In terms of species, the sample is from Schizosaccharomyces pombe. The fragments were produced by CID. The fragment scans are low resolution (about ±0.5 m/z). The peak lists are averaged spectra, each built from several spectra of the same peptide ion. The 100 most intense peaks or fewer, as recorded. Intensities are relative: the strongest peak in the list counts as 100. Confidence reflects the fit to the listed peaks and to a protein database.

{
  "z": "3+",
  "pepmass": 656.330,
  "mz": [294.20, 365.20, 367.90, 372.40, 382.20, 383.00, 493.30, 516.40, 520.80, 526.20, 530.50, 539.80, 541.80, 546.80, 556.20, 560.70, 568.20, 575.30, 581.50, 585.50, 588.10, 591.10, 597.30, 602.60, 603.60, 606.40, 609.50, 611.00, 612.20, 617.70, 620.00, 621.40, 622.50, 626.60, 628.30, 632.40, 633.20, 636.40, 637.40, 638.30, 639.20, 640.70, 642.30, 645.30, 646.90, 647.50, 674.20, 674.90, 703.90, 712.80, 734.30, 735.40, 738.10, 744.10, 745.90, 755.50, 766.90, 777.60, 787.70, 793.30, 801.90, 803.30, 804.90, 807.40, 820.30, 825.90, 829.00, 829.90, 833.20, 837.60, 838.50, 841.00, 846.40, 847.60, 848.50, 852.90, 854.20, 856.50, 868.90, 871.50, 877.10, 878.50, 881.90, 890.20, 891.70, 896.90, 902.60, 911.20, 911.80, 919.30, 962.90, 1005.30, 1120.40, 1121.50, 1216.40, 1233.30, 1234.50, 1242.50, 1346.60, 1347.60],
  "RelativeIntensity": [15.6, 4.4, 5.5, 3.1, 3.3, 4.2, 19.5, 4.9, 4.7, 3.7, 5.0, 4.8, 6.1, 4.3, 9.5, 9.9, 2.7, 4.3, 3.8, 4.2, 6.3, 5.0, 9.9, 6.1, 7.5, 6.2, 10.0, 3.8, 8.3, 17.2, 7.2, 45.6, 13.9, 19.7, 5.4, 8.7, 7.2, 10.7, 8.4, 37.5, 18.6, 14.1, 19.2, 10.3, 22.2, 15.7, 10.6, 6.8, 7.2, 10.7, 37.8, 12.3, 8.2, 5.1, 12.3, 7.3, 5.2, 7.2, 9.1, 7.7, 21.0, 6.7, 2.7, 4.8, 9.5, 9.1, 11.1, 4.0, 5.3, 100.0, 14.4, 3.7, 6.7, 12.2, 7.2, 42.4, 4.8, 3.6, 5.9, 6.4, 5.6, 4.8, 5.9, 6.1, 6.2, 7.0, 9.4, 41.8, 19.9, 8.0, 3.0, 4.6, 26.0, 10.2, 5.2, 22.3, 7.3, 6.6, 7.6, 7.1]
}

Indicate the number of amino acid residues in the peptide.
It contains 17 residues.

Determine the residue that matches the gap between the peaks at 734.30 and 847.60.
The gap equals 113.30 and corresponds to leucine or isoleucine (L/I), which has a residue mass of 113.08.

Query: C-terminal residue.
Lysine [K].

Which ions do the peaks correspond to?
294.20 is y(2) +FK; 365.20 is y(3) +A; 493.30 is y(4) +Q; 621.40 is y(5) +Q; 734.30 is y(6) +I; 847.60 is y(7) +L; 745.90 is y(13)++; 852.90 is y(15)++ +VD; 902.60 is y(16)++ +V; 606.40 is b(5); 1120.40 is b(10); 560.70 is b(10)++; 617.70 is b(11)++ +L; 1346.60 is b(12) +I; 674.20 is b(12)++; 738.10 is b(13)++ +Q; 801.90 is b(14)++ +Q; 837.60 is b(15)++ +A; 911.20 is b(16)++ +F; 622.50 is y(5) isotope; 735.40 is y(6) isotope; 848.50 is y(7) isotope; 1121.50 is b(10) isotope; 1347.60 is b(12) isotope

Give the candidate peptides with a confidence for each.
1. YVVDENGLDDLIQQAFK 99%